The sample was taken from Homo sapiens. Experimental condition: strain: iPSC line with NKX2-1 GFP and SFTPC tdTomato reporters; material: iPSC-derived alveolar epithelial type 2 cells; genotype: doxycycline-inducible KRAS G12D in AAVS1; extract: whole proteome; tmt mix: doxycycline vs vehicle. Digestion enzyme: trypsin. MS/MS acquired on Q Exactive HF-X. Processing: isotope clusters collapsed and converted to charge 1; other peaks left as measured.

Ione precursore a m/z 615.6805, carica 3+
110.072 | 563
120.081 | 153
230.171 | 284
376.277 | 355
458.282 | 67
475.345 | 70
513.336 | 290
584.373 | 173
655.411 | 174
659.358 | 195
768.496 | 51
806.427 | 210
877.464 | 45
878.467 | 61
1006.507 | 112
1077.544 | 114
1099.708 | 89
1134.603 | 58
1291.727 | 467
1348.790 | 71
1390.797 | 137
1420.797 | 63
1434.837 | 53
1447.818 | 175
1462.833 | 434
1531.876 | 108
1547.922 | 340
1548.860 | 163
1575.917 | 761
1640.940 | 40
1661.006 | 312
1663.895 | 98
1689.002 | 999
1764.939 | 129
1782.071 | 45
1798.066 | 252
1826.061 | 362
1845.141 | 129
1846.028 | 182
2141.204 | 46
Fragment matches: y1+ at 376.277; y2+ at 513.336; y3+ at 584.373; y4+ at 655.411; y5+ at 768.496; b1+ at 458.282; b3+ at 659.358; b4+ at 806.427; b5+ at 877.464; b6+ at 1006.507; b7+ at 1077.544; immonium H at 110.072; immonium F at 120.081; cleaved tag at 230.171
Candidates, best first:
1) (tmt)-K(succ)SNFAEALAAHK(tmt) - fairly confident
Modified residues: a TMT 6/10/11-plex tag on the N-terminus, succinylation on K1 and a TMT 6/10/11-plex tag on K12 | Elemental formula: C77[13C]8H135N19[15N]2O24 | Calculated monoisotopic mass: 1844.0198 Da | Explained intensity: 33% | Cleavages seen: 10 of 11 | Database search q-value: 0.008 | Taxon: Homo sapiens | Precursor neutral mass: 1844.020 Da | Residues the ladder does not order: S2-N3